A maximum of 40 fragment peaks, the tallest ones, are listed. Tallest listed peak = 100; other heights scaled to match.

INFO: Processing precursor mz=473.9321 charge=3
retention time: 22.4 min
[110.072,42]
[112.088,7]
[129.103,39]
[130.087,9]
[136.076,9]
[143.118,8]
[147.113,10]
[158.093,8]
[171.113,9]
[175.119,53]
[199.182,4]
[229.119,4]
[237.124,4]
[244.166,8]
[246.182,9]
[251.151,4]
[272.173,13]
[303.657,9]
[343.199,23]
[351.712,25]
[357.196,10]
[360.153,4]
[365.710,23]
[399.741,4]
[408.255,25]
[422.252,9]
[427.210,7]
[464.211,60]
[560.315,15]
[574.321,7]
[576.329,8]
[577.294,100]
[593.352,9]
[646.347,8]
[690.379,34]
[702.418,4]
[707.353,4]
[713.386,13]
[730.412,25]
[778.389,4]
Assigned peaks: 110.072 = imm(H); 112.088 = imm(R-NH3); 158.093 = y1-NH3; 175.119 = y1; 251.151 = int(HI); 357.196 = b7-NH3^2+; 360.153 = y3-NH3; 365.710 = b7^2+; 422.252 = b8^2+; 464.211 = y4; 576.329 = b6-NH3; 577.294 = y5; 593.352 = b6; 646.347 = y12^2+; 690.379 = y6; 702.418 = a7; 713.386 = b7-NH3; 730.412 = b7
Best hit: KGRPPGHILSSDR (99%)
PTMs: none
Elemental formula: C60H102N22O18
Intensity explained: 63%
Bonds covered: 6 of 12
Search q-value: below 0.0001
From protein: Deoxynucleotidyltransferase terminal-interacting protein 1 (DNTTIP1, Q9H147)
Position in protein: 168-180
Taxon: Homo sapiens
Neutral mass: 1418.774 Da
Order taken from the database: G2-G6, S10-D12

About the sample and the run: The sample: material: SDS-PAGE gel band of immunoprecipitate; treatment: immunoprecipitation with monoclonal antibody; extract: antibody pull-down, in-gel digest. The peptides result from digestion with trypsin. The fragmentation method was HCD.